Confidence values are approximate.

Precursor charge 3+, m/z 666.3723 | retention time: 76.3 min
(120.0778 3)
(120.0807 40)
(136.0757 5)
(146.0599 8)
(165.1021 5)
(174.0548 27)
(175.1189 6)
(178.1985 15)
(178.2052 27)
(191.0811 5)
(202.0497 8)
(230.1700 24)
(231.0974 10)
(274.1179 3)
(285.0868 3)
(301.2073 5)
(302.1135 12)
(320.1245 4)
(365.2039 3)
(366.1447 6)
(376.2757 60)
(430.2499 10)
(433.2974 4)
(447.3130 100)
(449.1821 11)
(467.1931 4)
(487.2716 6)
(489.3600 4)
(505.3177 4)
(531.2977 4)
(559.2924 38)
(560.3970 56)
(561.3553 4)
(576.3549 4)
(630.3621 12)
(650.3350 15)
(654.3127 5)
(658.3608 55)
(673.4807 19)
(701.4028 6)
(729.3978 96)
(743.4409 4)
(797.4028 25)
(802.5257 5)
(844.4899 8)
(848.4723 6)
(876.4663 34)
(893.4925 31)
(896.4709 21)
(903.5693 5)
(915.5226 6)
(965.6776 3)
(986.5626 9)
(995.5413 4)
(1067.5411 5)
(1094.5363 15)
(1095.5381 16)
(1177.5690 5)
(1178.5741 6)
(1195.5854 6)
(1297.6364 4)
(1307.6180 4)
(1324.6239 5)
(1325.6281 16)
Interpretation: (+229.16)-AEEVAFW(+31.99)TELLAK(+229.16), 90%
Mods: a TMT 6/10/11-plex tag on the N-terminus, dioxidation on W7 and a TMT 6/10/11-plex tag on K13; Monoisotopic mass: 1996.0923 Da; Precursor mass error: +1.4 ppm; Matched intensity: 69%; Bonds covered: 12 of 12
Identified fragments: immonium F 120.0807; tag ion 230.1700; TE internal 231.0974; b(1) 301.2073; W(+31.99)T-18 internal 302.1135; W(+31.99)T internal 320.1245; FW(+31.99) internal 366.1447; y(1) 376.2757; b(2) 430.2499; y(2) 447.3130; FW(+31.99)T-18 internal 449.1821; FW(+31.99)T internal 467.1931; a(3) 531.2977; b(3) 559.2924; y(3) 560.3970; a(4) 630.3621; b(4) 658.3608; y(4) 673.4807; a(5) 701.4028; b(5) 729.3978; y(5) 802.5257; a(6) 848.4723; b(6) 876.4663; y(6) 903.5693; b(7) 1094.5363; b(7) isotope 1095.5381; b(8)-18 1177.5690; b(8)-18 isotope 1178.5741; b(8) 1195.5854; b(9) 1324.6239

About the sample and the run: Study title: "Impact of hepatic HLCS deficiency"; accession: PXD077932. The sample was obtained from Mus musculus. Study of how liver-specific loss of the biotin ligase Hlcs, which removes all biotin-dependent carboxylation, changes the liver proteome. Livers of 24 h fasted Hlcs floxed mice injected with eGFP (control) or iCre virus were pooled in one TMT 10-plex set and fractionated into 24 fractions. Sample details: run type: fraction series; material: liver; genotype: Hlcs floxed; time: 24 h fasted; tmt mix: eGFP-injected control and iCre-injected Hlcs liver knockout; fraction: 10. The sample was digested using trypsin. Which instrument and fragmentation? Orbitrap Fusion Lumos and HCD.